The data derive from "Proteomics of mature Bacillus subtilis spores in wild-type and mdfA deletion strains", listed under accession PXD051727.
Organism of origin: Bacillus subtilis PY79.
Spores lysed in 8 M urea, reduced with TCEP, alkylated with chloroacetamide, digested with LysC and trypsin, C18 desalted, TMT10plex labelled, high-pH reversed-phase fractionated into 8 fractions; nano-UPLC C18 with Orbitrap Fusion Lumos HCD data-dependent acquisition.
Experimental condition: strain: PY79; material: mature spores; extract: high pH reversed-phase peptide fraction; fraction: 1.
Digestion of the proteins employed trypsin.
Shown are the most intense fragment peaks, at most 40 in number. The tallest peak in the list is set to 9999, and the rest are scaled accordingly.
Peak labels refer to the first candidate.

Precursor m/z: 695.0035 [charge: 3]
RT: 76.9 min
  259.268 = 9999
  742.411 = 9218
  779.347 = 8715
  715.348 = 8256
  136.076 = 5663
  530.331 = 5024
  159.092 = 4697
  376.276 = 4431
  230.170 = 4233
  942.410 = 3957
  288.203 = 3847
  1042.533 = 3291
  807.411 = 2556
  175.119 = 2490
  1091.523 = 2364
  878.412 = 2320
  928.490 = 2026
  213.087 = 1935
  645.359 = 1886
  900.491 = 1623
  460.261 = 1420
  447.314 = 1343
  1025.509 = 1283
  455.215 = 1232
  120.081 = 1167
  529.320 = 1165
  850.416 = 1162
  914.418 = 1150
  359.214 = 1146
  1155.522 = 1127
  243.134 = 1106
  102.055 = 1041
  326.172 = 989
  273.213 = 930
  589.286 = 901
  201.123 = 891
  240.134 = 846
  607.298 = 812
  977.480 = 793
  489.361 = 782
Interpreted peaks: y1 +R at 175.119, y2 +I at 288.203, y4 +IE at 530.331, y5 +D at 645.359, y6 +P at 742.411, y7 +W at 928.490, y8 +N at 1042.533, b1 +[TMT6plex]-E at 359.214, b2 +T at 460.261, b3 +M[Oxidation] at 607.298, b5 +GD at 779.347, b6 +Y at 942.410, b8 +VN at 1155.522, y8-NH3 at 1025.509, b3-H2O at 589.286, b5-CH4SO at 715.348, b6-CH4SO at 878.412, b7-CH4SO at 977.480, b8-CH4SO at 1091.523, a6 at 914.418, PD internal at 213.087, IE internal at 243.134, PDI internal at 326.172, PDIE internal at 455.215, immonium E at 102.055, immonium Y at 136.076, immonium W at 159.092, whole tag at 230.170
Candidate: [TMT6plex]-ETM[Oxidation]GDYVNWPDIEIR (0.99)
Molecular formula: C89[13C]4H140N21[15N]O30S
Calculated mass: 2081.9931 Da
Explained intensity: 76%
Protein: Uncharacterized FAD-linked oxidoreductase YgaK (ygaK, Q796Y5)
Location: 395-409
Protein's organism: Bacillus subtilis
Precursor neutral mass: 2081.989 Da
Order not shown by the fragments: G4-D5, I12-E13